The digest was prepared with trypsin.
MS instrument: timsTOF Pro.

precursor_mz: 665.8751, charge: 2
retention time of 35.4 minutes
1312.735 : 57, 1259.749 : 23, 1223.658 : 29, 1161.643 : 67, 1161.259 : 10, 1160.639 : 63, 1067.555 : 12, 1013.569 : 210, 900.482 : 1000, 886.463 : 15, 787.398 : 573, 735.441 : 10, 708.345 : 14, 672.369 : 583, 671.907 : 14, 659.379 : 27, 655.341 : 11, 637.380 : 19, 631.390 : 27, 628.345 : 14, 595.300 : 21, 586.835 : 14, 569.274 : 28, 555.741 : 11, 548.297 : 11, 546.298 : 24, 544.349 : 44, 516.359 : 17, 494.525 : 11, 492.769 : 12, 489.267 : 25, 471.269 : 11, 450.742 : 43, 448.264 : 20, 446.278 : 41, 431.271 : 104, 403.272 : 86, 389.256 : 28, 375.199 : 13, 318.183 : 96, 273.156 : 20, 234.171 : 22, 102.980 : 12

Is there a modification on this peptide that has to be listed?
Modifications to report: none.

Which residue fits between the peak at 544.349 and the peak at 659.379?
Here the gap is 115.030, a match for aspartate (D) with its residue mass of 115.027.

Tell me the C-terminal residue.
Arginine, symbol R.

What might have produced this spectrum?
GLFIIDPEGTIR
Confidence: firm, 99%
Other candidates: none

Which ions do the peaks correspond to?
* 389.26 = y3
* 446.28 = y4
* 672.37 = y6
* 787.40 = y7
* 900.48 = y8
* 450.74 = y8 2+
* 1013.57 = y9
* 1160.64 = y10
* 318.18 = b3
* 431.27 = b4
* 544.35 = b5
* 659.38 = b6
* 655.34 = y6-NH3
* 403.27 = a4
* 516.36 = a5
* 1161.64 = y10 iso1

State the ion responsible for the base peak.
You are looking at y8 at m/z 900.482, which corresponds to the last 8 residues (IDPEGTIR), charge 1+.

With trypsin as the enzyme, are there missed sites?
No missed sites.